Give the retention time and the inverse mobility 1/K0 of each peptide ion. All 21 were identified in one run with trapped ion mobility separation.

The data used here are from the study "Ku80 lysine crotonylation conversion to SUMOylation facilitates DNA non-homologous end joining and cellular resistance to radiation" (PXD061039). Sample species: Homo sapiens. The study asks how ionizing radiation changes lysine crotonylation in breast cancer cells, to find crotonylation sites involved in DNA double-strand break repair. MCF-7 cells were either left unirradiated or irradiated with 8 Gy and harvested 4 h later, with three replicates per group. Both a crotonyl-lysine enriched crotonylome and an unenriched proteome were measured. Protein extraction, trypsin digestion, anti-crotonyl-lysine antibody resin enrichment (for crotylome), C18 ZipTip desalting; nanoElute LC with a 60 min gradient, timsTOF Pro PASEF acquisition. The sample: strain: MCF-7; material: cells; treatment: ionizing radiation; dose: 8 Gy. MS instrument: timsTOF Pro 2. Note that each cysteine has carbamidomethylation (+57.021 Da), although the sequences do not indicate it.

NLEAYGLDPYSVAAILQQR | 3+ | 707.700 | 79.9 min | 0.984
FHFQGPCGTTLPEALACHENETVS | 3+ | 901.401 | 50.4 min | 0.999
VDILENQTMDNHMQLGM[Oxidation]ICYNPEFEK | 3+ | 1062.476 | 61.1 min | 1.072
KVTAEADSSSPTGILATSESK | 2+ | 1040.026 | 21.2 min | 1.205
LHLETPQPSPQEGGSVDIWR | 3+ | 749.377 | 45.5 min | 0.895
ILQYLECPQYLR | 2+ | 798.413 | 51.8 min | 1.059
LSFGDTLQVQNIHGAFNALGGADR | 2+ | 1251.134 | 65.6 min | 1.315
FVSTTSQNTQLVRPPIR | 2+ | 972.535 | 28.1 min | 1.301
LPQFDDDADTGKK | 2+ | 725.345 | 13.4 min | 1.000
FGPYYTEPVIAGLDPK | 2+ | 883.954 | 61.3 min | 1.127
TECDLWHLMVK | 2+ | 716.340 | 50.6 min | 1.019
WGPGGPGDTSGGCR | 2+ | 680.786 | 10.2 min | 0.940
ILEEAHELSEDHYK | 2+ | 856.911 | 17.9 min | 1.139
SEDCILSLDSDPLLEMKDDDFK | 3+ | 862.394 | 75.6 min | 0.976
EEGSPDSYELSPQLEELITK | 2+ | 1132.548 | 68.3 min | 1.226
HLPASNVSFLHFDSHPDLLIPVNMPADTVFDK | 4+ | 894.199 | 77.6 min | 1.047
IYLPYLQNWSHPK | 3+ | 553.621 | 54.2 min | 0.867
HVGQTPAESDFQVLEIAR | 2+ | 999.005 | 46.2 min | 1.165
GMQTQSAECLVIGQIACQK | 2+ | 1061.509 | 49.6 min | 1.203
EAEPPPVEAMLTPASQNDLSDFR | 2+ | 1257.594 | 68.5 min | 1.331
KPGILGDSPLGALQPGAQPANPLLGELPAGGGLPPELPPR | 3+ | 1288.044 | 80.5 min | 1.152